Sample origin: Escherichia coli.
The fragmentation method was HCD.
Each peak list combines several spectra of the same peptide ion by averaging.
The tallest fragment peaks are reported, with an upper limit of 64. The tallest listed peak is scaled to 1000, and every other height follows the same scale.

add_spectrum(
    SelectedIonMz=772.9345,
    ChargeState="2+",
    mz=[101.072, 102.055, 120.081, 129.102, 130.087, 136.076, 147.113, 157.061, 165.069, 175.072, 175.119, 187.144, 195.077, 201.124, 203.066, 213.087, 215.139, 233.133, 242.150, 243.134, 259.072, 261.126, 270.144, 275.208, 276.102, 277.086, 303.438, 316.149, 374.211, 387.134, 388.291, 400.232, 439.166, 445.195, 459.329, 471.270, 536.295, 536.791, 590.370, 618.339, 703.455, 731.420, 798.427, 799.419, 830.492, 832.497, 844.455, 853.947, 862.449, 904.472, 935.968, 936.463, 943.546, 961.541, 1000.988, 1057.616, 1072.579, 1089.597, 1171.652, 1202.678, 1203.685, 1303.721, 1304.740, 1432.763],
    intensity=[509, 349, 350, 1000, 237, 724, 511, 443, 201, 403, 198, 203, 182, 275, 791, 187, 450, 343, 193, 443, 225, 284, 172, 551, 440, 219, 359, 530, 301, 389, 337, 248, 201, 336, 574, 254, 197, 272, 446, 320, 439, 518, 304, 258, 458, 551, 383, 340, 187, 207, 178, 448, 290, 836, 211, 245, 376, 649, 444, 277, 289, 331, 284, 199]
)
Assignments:
175.119 → y(1)+ +R
400.232 → y(3)+ +PQ
471.270 → y(4)+ +A
618.339 → y(5)+ +F
731.420 → y(6)+ +I
830.492 → y(7)+ +V
1057.616 → y(9)+ +NL
1171.652 → y(10)+ +N
261.126 → b(2)+ +M[+15.9949]L
374.211 → b(3)+ +L
233.133 → a(2)+
101.072 → immonium Q
120.081 → immonium F
Likeliest peptide: M[+15.9949]LLNNLVIFAPQR (99%)
Modifications: oxidation on M1 | Elemental formula: C70H117N19O18S | Explained intensity: 19% | Bond coverage: 9 of 12 | Stretches of unproven order: M1-L2, N5-L6, P11-Q12